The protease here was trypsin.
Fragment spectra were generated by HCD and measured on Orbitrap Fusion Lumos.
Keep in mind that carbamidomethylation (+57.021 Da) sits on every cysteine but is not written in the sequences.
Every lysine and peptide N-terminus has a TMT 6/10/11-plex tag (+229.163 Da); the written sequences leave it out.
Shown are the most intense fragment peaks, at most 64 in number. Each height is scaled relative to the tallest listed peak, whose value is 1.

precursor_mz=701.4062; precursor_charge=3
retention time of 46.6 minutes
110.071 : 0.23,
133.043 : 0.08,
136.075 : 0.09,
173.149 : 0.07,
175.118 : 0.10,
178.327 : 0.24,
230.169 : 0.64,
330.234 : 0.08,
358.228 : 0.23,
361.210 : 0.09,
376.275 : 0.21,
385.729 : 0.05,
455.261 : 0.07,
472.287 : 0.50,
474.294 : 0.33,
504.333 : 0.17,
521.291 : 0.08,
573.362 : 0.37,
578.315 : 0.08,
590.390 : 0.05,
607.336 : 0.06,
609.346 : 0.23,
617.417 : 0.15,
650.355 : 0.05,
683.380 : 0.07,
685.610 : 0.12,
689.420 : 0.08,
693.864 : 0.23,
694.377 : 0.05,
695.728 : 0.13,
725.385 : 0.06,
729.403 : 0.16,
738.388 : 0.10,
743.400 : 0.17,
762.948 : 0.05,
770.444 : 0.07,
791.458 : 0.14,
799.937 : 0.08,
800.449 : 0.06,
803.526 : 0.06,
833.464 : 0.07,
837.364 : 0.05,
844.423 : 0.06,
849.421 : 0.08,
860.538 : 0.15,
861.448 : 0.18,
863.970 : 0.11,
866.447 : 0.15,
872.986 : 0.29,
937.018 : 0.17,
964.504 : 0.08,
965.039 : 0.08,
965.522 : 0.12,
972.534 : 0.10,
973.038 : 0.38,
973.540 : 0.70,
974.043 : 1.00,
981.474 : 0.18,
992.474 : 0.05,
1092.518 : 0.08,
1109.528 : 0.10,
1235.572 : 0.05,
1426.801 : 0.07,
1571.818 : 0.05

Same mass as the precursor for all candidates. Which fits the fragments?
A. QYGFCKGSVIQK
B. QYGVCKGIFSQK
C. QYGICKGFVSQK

Best fit: A
Looking at matched b and y ions, we get 18 for A, 10 for B and 10 for C.

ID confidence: confident, 99%
Assignments: 230.169 tag ion, 872.986 y11^2, 693.864 b8^2, 358.228 b1, 376.275 y1, 504.333 y2, 743.400 b9^2, 617.417 y3, 860.538 y6, 791.458 y10^2, 695.728 precursor-17^3, 863.970 b11^2, 136.075 imm. Y, 799.937 b10^2, 133.043 imm. C(cam), 330.234 a1, 521.291 b2, 689.420 y8^2, 578.315 b3, 725.385 b4, 803.526 y5, 650.355 b7^2, 762.948 y9^2
Probably mixed in: MLVQCMQDQEHPSIR (3+, m/z 701.01): 175.118 y1, 472.287 y4, 474.294 b2, 573.362 b3, 609.346 y5, 738.388 y6, 861.448 b5, 866.447 y7, 981.474 y8, 1109.528 y9, 1235.572 b8